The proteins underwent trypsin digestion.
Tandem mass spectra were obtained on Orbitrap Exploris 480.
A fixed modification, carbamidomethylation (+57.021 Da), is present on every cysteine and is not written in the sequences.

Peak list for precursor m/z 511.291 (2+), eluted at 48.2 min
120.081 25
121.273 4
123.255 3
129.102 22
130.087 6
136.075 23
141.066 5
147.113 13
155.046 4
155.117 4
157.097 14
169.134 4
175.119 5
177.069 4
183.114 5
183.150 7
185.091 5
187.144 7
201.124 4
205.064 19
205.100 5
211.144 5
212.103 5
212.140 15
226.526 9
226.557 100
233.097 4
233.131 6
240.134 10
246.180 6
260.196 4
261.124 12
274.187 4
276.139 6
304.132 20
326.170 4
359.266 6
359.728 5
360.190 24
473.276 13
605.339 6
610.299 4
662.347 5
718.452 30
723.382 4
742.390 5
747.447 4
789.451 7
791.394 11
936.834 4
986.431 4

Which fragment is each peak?
- y1+, 147.113
- y2+, 246.180
- y3+, 359.266
- y6+, 718.452
- y6++, 359.728
- b2+, 205.064
- b3+, 304.132
- y1-H2O+, 129.102
- y1-NH3+, 130.087
- b2-CH4SO+, 141.066
- b3-CH4SO+, 240.134
- a2+, 177.069
- a3+, 276.139
- internal VPY, 360.190
- internal PYVI, 473.276
- immonium Y, 136.075

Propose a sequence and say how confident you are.
- M(+15.99)GVPYVIVK (99%)